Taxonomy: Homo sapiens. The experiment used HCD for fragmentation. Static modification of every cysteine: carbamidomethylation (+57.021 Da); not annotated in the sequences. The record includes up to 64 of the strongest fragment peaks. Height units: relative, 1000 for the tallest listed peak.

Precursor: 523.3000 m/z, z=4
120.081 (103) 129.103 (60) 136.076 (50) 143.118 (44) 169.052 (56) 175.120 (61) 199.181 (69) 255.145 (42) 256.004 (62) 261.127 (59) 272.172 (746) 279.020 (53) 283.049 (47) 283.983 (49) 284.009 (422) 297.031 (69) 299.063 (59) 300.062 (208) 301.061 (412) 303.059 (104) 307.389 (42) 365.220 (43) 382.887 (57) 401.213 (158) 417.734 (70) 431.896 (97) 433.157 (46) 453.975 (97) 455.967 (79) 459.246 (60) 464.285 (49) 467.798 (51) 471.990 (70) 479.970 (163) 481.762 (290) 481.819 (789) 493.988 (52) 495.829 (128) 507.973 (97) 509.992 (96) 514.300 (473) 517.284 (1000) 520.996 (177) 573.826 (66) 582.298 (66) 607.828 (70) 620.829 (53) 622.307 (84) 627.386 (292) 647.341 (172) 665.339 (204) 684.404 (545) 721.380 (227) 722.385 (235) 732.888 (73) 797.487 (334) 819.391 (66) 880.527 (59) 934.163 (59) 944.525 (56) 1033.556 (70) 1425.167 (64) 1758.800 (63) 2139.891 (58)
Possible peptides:
* AHHLYVLQALM(+15.99)LGLLEPR | 90%
Modifications: oxidation on M11
Monoisotopic mass: 2089.1507 Da
Backbone bonds with an ion: 14 of 17
Residues the ladder does not order: A1-L4
Fragment ions:
mz,ion
175.120,y_1
272.172,y_2
401.213,y_3
514.300,y_4
627.386,y_5
684.404,y_6
797.487,y_7
944.525,y_8
459.246,b_4
622.307,b_5
721.380,b_6
417.734,b_7^2
481.762,b_8^2
1033.556,b_9
517.284,b_9^2
573.826,b_10^2
382.887,b_10^3
647.341,b_11^2
431.896,b_11^3
255.145,y_2-NH3
880.527,y_8-CH4SO
261.127,int. LM(+15.99)
136.076,immonium Y